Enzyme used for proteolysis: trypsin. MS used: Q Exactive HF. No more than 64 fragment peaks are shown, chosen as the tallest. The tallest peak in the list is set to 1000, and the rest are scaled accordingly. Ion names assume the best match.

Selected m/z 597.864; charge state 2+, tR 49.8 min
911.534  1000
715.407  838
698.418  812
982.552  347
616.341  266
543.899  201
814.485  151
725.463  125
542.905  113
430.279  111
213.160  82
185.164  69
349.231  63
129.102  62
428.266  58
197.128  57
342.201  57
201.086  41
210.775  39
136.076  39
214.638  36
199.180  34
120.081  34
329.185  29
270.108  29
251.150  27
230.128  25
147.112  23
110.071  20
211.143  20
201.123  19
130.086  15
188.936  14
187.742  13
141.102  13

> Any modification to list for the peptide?
No modifications to list.

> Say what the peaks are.
430.279 (y4), 616.341 (y6), 715.407 (y7), 814.485 (y8), 911.534 (y9), 982.552 (y10), 213.160 (b2), 185.164 (a2), 197.128 (int PV)

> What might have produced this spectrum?
LVAPVVADLAAR
How sure: 0.99

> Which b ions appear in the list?
b2.

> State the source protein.
Thioredoxin domain-containing protein (CHLRE_10g426400v5, A0A2K3D9J2), residues 176 to 187.

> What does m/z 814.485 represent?
It is y8 at m/z 814.485: the last 8 residues (VVADLAAR), charge 1+.

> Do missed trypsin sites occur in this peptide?
No.